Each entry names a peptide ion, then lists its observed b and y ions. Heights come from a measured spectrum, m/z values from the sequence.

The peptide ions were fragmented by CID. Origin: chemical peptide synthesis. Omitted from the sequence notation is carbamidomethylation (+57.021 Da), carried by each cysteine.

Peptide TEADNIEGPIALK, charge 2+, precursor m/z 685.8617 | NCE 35
m/z 231.098 (75)[b2] m/z 260.197 (46)[y2] m/z 302.135 (38)[b3] m/z 331.234 (129)[y3] m/z 364.221 (49)[y7^2+]
m/z 417.162 (44)[b4] m/z 420.763 (1)[y8^2+] m/z 444.318 (9)[y4] m/z 477.785 (13)[y9^2+] m/z 531.205 (55)[b5]
m/z 535.298 (2)[y10^2+] m/z 541.371 (88)[y5] m/z 570.817 (88)[y11^2+] m/z 598.392 (530)[y6] m/z 635.338 (9)[y12^2+]
m/z 644.289 (305)[b6] m/z 727.435 (1000)[y7] m/z 773.331 (152)[b7] m/z 830.353 (23)[b8] m/z 840.519 (158)[y8]
m/z 927.405 (4)[b9] m/z 954.562 (141)[y9] m/z 1040.490 (119)[b10] m/z 1069.589 (146)[y10] m/z 1111.527 (79)[b11]
m/z 1140.626 (362)[y11] m/z 1224.611 (125)[b12] m/z 1269.668 (1)[y12]

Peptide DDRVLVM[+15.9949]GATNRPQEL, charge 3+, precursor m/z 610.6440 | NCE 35
m/z 231.061 (13)[b2] m/z 261.145 (54)[y2] m/z 300.161 (23)[b5^2+] m/z 378.704 (19)[y6^2+] m/z 387.162 (28)[b3]
m/z 389.203 (39)[y3] m/z 423.213 (232)[b7^2+] m/z 429.227 (91)[y7^2+] m/z 451.724 (153)[b8^2+] m/z 486.231 (351)[b4]
m/z 486.256 (351)[y4] m/z 487.242 (528)[b9^2+] m/z 493.257 (80)[y9^2+] m/z 537.766 (284)[b10^2+] m/z 566.774 (521)[y10^2+]
m/z 594.788 (133)[b11^2+] m/z 599.315 (513)[b5] m/z 616.309 (11)[y11^2+] m/z 642.357 (101)[y5] m/z 672.838 (484)[b12^2+]
m/z 672.851 (484)[y12^2+] m/z 698.383 (194)[b6] m/z 721.364 (20)[b13^2+] m/z 722.385 (42)[y13^2+] m/z 756.400 (159)[y6]
m/z 785.394 (522)[b14^2+] m/z 800.435 (83)[y14^2+] m/z 845.419 (89)[b7] m/z 849.915 (1000)[b15^2+] m/z 857.448 (220)[y7]
m/z 902.440 (44)[b8] m/z 928.485 (15)[y8] m/z 973.477 (61)[b9] m/z 985.506 (61)[y9] m/z 1074.525 (7)[b10]
m/z 1132.542 (4)[y10] m/z 1231.610 (1)[y11]

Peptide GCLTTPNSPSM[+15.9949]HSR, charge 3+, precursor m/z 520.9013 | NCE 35
m/z 175.119 (3)[y1] m/z 200.109 (4)[y3^2+] m/z 218.059 (168)[b2] m/z 262.151 (4)[y2] m/z 317.142 (1)[y5^2+]
m/z 331.143 (128)[b3] m/z 365.669 (14)[y6^2+] m/z 399.210 (6)[y3] m/z 409.185 (10)[y7^2+] m/z 432.191 (43)[b4]
m/z 466.206 (8)[y8^2+] m/z 514.733 (279)[y9^2+] m/z 533.239 (15)[b5] m/z 546.245 (2)[y4] m/z 565.256 (210)[y10^2+]
m/z 615.780 (649)[y11^2+] m/z 630.292 (4)[b6] m/z 633.277 (3)[y5] m/z 650.276 (4)[b12^2+] m/z 672.322 (1000)[y12^2+]
m/z 730.330 (9)[y6] m/z 744.334 (3)[b7] m/z 752.338 (1)[y13^2+] m/z 817.362 (9)[y7] m/z 831.367 (1)[b8]
m/z 931.405 (1)[y8] m/z 1028.458 (2)[y9]

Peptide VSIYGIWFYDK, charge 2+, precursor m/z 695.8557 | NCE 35
m/z 262.140 (71)[y2] m/z 300.192 (85)[b3] m/z 425.203 (190)[y3] m/z 436.221 (30)[y6^2+] m/z 463.255 (133)[b4]
m/z 464.732 (1)[y7^2+] m/z 520.277 (43)[b5] m/z 546.263 (30)[y8^2+] m/z 572.271 (332)[y4] m/z 602.805 (515)[y9^2+]
m/z 633.361 (200)[b6] m/z 646.322 (50)[y10^2+] m/z 758.351 (755)[y5] m/z 819.440 (110)[b7] m/z 871.435 (196)[y6]
m/z 928.456 (1000)[y7] m/z 966.508 (59)[b8] m/z 1091.520 (874)[y8] m/z 1129.572 (47)[b9] m/z 1204.604 (274)[y9]
m/z 1244.599 (66)[b10] m/z 1291.636 (91)[y10]

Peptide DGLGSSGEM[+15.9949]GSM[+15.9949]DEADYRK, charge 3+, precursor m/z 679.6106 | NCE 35
m/z 233.642 (2)[y3^2+] m/z 286.140 (41)[b3] m/z 291.156 (1)[y4^2+] m/z 303.214 (1)[y2] m/z 326.674 (3)[y5^2+]
m/z 343.161 (17)[b4] m/z 391.196 (5)[y6^2+] m/z 430.193 (18)[b5] m/z 448.709 (3)[y7^2+] m/z 466.277 (10)[y3]
m/z 517.225 (11)[b6] m/z 522.227 (4)[y8^2+] m/z 565.743 (11)[y9^2+] m/z 574.247 (3)[b7] m/z 581.304 (3)[y4]
m/z 594.253 (18)[y10^2+] m/z 652.341 (46)[y5] m/z 667.771 (196)[y11^2+] m/z 703.289 (2)[b8] m/z 732.292 (21)[y12^2+]
m/z 760.803 (157)[y13^2+] m/z 781.384 (3)[y6] m/z 804.319 (239)[y14^2+] m/z 847.835 (204)[y15^2+] m/z 850.325 (5)[b9]
m/z 876.346 (1000)[y16^2+] m/z 907.346 (1)[b10] m/z 932.888 (16)[y17^2+] m/z 945.859 (2)[b18^2+] m/z 994.378 (1)[b11]
m/z 1043.446 (1)[y8] m/z 1141.414 (1)[b12] m/z 1187.500 (1)[y10] m/z 1256.441 (1)[b13] m/z 1385.483 (1)[b14]

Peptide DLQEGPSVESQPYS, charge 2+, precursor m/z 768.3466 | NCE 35
m/z 229.118 (10)[b2] m/z 269.113 (15)[y2] m/z 357.177 (40)[b3] m/z 366.166 (218)[y3] m/z 486.219 (48)[b4]
m/z 494.225 (45)[y4] m/z 543.241 (44)[b5] m/z 581.257 (95)[y5] m/z 640.294 (110)[b6] m/z 710.299 (1000)[y6]
m/z 727.326 (285)[b7] m/z 809.368 (117)[y7] m/z 826.394 (285)[b8] m/z 896.400 (15)[y8] m/z 955.437 (135)[b9]
m/z 993.452 (98)[y9] m/z 1042.469 (56)[b10] m/z 1050.474 (137)[y10] m/z 1170.527 (292)[b11] m/z 1179.516 (61)[y11]
m/z 1267.580 (5)[b12] m/z 1307.575 (4)[y12]

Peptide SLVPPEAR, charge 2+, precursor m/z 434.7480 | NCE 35
m/z 175.119 (43)[y1] m/z 201.123 (244)[b2] m/z 246.156 (12)[y2] m/z 285.156 (549)[y5^2+] m/z 300.192 (527)[b3]
m/z 334.690 (260)[y6^2+] m/z 375.199 (3)[y3] m/z 391.232 (40)[y7^2+] m/z 397.245 (24)[b4] m/z 472.251 (22)[y4]
m/z 494.297 (2)[b5] m/z 569.304 (1000)[y5] m/z 623.340 (8)[b6] m/z 668.373 (195)[y6] m/z 694.377 (92)[b7]
m/z 781.457 (6)[y7]

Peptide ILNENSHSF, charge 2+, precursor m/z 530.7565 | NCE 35
m/z 166.086 (22)[y1] m/z 227.175 (288)[b2] m/z 239.108 (3)[y4^2+] m/z 253.118 (29)[y2] m/z 296.130 (8)[y5^2+]
m/z 341.218 (93)[b3] m/z 360.651 (7)[y6^2+] m/z 390.177 (31)[y3] m/z 404.701 (7)[b7^2+] m/z 417.672 (120)[y7^2+]
m/z 448.217 (100)[b8^2+] m/z 470.261 (59)[b4] m/z 474.215 (74)[y8^2+] m/z 477.209 (59)[y4] m/z 584.304 (22)[b5]
m/z 591.252 (107)[y5] m/z 671.336 (8)[b6] m/z 720.295 (113)[y6] m/z 808.395 (40)[b7] m/z 834.338 (1000)[y7]
m/z 895.427 (32)[b8] m/z 947.422 (57)[y8]

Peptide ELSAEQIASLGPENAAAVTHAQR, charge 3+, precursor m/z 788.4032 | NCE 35
m/z 243.134 (5)[b2] m/z 256.140 (1)[y4^2+] m/z 303.178 (3)[y2] m/z 330.166 (5)[b3] m/z 356.198 (3)[y6^2+]
m/z 374.215 (12)[y3] m/z 391.717 (1)[y7^2+] m/z 401.203 (4)[b4] m/z 427.236 (6)[y8^2+] m/z 511.274 (25)[y4]
m/z 530.246 (19)[b5] m/z 584.297 (5)[y11^2+] m/z 612.321 (50)[y5] m/z 632.823 (164)[y12^2+] m/z 658.304 (28)[b6]
m/z 661.334 (1000)[y13^2+] m/z 711.390 (47)[y6] m/z 717.876 (167)[y14^2+] m/z 761.392 (367)[y15^2+] m/z 771.388 (111)[b7]
m/z 782.427 (24)[y7] m/z 796.911 (158)[y16^2+] m/z 842.425 (34)[b8] m/z 853.453 (252)[y17^2+] m/z 853.464 (252)[y8]
m/z 917.482 (201)[y18^2+] m/z 924.501 (17)[y9] m/z 929.457 (27)[b9] m/z 982.003 (111)[y19^2+] m/z 995.497 (15)[b20^2+]
m/z 1017.522 (47)[y20^2+] m/z 1038.544 (15)[y10] m/z 1042.542 (83)[b10] m/z 1061.038 (192)[y21^2+] m/z 1095.045 (5)[b22^2+]
m/z 1099.563 (18)[b11] m/z 1117.580 (2)[y22^2+] m/z 1167.587 (2)[y11] m/z 1196.616 (1)[b12] m/z 1264.639 (5)[y12]
m/z 1321.661 (1)[y13] m/z 1325.658 (2)[b13] m/z 1434.745 (1)[y14] m/z 1581.776 (1)[b16]